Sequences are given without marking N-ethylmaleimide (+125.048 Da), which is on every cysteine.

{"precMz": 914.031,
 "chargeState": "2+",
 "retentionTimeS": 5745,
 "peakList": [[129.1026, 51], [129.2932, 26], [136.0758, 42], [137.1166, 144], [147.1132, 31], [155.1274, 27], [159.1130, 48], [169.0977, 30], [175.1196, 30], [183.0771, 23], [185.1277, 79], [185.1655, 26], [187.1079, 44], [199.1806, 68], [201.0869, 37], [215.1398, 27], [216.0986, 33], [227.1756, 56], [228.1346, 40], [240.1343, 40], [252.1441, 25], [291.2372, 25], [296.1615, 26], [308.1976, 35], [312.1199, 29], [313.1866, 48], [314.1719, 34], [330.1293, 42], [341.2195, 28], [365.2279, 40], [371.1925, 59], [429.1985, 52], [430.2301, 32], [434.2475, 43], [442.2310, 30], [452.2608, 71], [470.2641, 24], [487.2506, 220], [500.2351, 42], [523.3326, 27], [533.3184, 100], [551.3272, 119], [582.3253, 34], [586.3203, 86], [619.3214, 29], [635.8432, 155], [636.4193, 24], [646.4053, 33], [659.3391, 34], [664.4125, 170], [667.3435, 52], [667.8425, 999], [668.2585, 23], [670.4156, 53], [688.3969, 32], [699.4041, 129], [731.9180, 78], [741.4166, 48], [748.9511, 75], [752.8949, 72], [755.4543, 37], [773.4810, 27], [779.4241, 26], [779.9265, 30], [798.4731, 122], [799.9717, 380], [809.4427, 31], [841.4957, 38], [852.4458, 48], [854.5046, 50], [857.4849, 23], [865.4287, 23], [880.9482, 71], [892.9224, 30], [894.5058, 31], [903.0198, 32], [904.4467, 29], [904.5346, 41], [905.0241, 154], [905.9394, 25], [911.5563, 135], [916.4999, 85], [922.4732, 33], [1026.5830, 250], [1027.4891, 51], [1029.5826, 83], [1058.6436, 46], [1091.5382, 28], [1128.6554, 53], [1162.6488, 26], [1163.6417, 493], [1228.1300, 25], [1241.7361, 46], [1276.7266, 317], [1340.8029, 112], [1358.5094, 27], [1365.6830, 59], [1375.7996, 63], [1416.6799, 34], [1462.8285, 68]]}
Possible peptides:
1. LDK(+8)SVIHDIVLVGGSTR(+10) (0.99)
Modifications: a heavy SILAC label on K3 and a heavy SILAC label on R17
Explained intensity: 52%
Protein match: Heat shock 70 kDa protein cognate 4 (Hsc70-4, P11147)
Protein's organism: Drosophila melanogaster
Annotated peaks: {"int. SV-CO": 159.1130, "int. SV-H2O": 169.0977, "y1": 185.1277, "int. SV": 187.1079, "int. DK(+8)": 252.1441, "b3": 365.2279, "y4": 430.2301, "b4-H2O": 434.2475, "b4": 452.2608, "y5": 487.2506, "a5": 523.3326, "b5-H2O": 533.3184, "b5": 551.3272, "y11++": 582.3253, "y6": 586.3203, "a6": 636.4193, "b6-H2O": 646.4053, "b6": 664.4125, "y13++": 688.3969, "y7": 699.4041, "y14++": 731.9180, "y8": 798.4731, "y15++": 799.9717, "y16++": 857.4849, "p-H2O++": 905.0241, "y9": 911.5563, "b8": 916.4999, "y10": 1026.5830, "b9": 1029.5826, "b10": 1128.6554, "y11": 1163.6417, "b11": 1241.7361, "y12": 1276.7266, "b12": 1340.8029, "y13": 1375.7996, "y14": 1462.8285}

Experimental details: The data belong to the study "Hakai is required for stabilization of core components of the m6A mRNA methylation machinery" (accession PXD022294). Origin (species): Drosophila melanogaster. Conditions of this sample: strain: S2R+; material: cells; silac mix: Hakai knockdown (heavy) vs lacZ control knockdown (light), forward. Protease for the digest: trypsin. Setup: Q Exactive Plus, HCD.